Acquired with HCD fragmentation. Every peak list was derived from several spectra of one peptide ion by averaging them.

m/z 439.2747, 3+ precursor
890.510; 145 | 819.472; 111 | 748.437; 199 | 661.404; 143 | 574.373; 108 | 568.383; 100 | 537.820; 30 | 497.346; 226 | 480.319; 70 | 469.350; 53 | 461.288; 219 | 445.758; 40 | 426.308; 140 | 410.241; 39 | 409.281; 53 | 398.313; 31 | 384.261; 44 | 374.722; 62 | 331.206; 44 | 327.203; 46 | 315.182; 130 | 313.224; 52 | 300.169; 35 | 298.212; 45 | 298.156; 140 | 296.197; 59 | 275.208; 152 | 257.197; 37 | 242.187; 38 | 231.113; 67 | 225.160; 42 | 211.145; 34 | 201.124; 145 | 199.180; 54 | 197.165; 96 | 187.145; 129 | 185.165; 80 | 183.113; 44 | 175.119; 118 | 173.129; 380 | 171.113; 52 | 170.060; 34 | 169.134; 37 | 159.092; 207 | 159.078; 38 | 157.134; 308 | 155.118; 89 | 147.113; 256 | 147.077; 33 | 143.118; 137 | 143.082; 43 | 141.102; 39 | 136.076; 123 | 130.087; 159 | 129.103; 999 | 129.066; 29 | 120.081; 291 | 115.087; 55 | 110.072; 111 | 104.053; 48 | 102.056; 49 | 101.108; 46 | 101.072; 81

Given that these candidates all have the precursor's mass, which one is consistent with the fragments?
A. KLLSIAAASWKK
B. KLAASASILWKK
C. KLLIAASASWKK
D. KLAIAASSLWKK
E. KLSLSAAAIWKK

Candidate D, KLAIAASSLWKK.

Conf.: 0.99
Ions assigned:
147.113: y1
275.208: y2
461.288: y3
574.373: y4
661.404: y5
331.206: y5 2+
748.437: y6
374.722: y6 2+
819.472: y7
410.241: y7 2+
890.510: y8
445.758: y8 2+
537.820: y10 2+
242.187: b2
313.224: b3
426.308: b4
497.346: b5
568.383: b6
129.103: y1-H2O
130.087: y1-NH3
257.197: y2-H2O
225.160: b2-NH3
296.197: b3-NH3
409.281: b4-NH3
480.319: b5-NH3
101.108: a1
398.313: a4
469.350: a5
298.212: internal LAI
327.203: internal AIAA
159.092: immonium W